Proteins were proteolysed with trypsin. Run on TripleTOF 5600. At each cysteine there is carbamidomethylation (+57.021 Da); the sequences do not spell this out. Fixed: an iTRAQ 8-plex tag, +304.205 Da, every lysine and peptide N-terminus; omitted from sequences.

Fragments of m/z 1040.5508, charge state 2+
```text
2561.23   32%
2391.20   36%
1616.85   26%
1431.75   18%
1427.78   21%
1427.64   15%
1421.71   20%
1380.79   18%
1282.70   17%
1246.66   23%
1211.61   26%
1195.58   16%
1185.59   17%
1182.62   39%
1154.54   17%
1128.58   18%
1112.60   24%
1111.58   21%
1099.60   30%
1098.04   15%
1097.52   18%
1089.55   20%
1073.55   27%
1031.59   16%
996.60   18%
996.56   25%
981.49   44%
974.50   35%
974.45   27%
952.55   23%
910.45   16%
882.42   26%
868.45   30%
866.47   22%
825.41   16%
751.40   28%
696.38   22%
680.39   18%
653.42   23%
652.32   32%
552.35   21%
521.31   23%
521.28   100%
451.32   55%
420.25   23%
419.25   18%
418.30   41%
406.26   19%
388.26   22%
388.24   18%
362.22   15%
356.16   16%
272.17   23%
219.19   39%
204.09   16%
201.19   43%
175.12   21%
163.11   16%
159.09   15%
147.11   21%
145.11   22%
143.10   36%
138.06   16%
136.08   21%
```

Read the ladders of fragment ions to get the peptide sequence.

Precursor (2+) at m/z 1040.5508: neutral mass 2079.087 Da.

Reading from the C-terminal end, the y series starts at water plus a proton (19.018):
y1 451.32: +432.30 = K(+304.21)
y3 653.42: +202.10 = tentatively T + T
y(n) 952.55: +299.13 = a gap, left open
The gap from the last y ion to the whole peptide (MH+) is 1127.54, which corresponds to a gap, left open

b ions in order from the N-terminus, measured from a proton (1.007):
b1 406.26: +405.25 = T with the terminal +304.21
b2 521.28: +115.02 = tentatively D
b3 652.32: +131.04 = M
b4 751.40: +99.08 = V
b(n) 1128.58: +377.18 = a gap, left open
b(n) 1185.59: +57.01 = G

Given the precursor mass, the b ion at 1185.59 and the y ion at 653.42 break bonds that are 242.09 apart: a mass that would fit N + Q

That gives T<gap 115.02>MV<gap 377.18>G<gap 242.09><gap 202.10>K; these steps do not settle the rest.

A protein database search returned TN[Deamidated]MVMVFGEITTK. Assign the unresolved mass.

N[Deamidated] accounts for the 115.02 gap (calc. 115.027).
MVF accounts for the 377.18 gap (calc. 377.177).
EI accounts for the 242.09 gap (calc. 242.127).
TT accounts for the 202.10 gap (calc. 202.095).
The whole peptide comes to 2079.121 Da, against 2079.087 measured.

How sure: confident
Peak identities: y1 451.32 | y3 653.42 | y6 952.55 | b1 406.26 | b2 521.28 | b3 652.32 | b4 751.40 | b5 882.42 | b6 981.49 | b7 1128.58 | b8 1185.59